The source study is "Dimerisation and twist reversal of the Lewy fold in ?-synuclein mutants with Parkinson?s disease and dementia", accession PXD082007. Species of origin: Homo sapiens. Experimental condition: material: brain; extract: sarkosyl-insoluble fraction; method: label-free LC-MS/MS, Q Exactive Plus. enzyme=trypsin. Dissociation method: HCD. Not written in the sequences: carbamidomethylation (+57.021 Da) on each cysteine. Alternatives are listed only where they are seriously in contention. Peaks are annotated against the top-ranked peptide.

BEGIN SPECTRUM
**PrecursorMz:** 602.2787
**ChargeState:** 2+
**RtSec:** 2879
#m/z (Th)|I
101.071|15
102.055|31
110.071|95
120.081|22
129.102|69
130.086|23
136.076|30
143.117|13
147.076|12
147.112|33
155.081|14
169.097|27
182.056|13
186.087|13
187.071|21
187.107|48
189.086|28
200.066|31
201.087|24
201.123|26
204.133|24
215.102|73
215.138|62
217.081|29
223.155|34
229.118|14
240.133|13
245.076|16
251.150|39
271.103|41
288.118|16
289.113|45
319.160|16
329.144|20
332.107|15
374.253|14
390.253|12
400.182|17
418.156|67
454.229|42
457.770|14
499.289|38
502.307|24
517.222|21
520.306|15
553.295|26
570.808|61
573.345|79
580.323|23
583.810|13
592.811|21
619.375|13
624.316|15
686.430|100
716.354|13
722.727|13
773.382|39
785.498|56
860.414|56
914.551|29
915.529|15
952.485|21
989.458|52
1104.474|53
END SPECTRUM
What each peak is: 147.11 = y1, 454.23 = y4, 553.30 = y5, 716.35 = y6, 773.38 = y7, 860.41 = y8, 989.46 = y9, 1104.47 = y10, 215.10 = b2, 129.10 = y1-H2O, 130.09 = y1-NH3, 187.11 = a2, 332.11 = int(DES), 102.06 = Imm-E, 136.08 = Imm-Y
Best match: VDESGYVSGYK
Match confidence: 99%
Next best: none
Formula: C53H78N12O20
Calculated mass: 1202.5455 Da
Mass error: -2.2 ppm
Explained intensity: 30%
From protein: Tubulin polymerization-promoting protein (TPPP, O94811)
Species: Homo sapiens
Cleavage: one end was not made by the enzyme
Order taken from the database: S8-Y10